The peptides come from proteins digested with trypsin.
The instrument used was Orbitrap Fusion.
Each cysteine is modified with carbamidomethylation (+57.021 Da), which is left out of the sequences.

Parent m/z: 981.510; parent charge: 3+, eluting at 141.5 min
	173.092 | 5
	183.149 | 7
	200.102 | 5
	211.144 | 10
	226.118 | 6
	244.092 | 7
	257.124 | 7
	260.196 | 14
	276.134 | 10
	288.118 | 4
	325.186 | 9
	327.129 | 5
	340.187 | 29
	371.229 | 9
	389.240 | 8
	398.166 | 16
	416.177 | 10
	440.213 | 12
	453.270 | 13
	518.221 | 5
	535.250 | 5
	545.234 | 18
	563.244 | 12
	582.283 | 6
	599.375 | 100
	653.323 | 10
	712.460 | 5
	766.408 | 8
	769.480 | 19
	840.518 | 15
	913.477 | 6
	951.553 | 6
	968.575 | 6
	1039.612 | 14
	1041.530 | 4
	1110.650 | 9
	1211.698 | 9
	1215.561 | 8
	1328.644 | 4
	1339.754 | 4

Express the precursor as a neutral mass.
2941.508 Da [(m/z − 1.00728) × 3].

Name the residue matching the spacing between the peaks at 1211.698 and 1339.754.
The distance between the peaks is 128.056, which fits the residue mass of glutamine (Q), 128.059.

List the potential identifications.
- TADGAFPGAVDAAALFQQTAAQAGIPLEIK (0.99)

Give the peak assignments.
173.09 (b2), 183.15 (IP-CO internal), 200.10 (AQ internal), 211.14 (IP internal), 226.12 (PGA internal), 244.09 (ADG internal), 257.12 (QQ internal), 260.20 (y2), 276.13 (FQ internal), 288.12 (b3), 325.19 (PGAV internal), 327.13 (b4-H2O), 340.19 (PLE internal), 371.23 (y3-H2O), 389.24 (y3), 398.17 (b5-H2O), 416.18 (b5), 440.21 (PGAVD internal), 453.27 (IPLE internal), 535.25 (a6), 545.23 (b6-H2O), 563.24 (b6), 599.38 (y5), 712.46 (y6), 769.48 (y7), 840.52 (y8), 951.55 (y9-NH3), 968.58 (y9), 1039.61 (y10), 1110.65 (y11), 1211.70 (y12), 1215.56 (b14), 1328.64 (b15), 1339.75 (y13)

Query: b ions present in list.
b2, b3, b5, b6, b14 and b15.

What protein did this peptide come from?
Peptide/nickel/opine uptake family ABC transporter, periplasmic substrate-binding protein (SPO2995, Q5LP55, Ruegeria pomeroyi), residues 405 to 434.

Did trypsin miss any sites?
No missed sites.

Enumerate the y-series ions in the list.
y2, y3, y5, y6, y7, y8, y9, y10, y11, y12 and y13.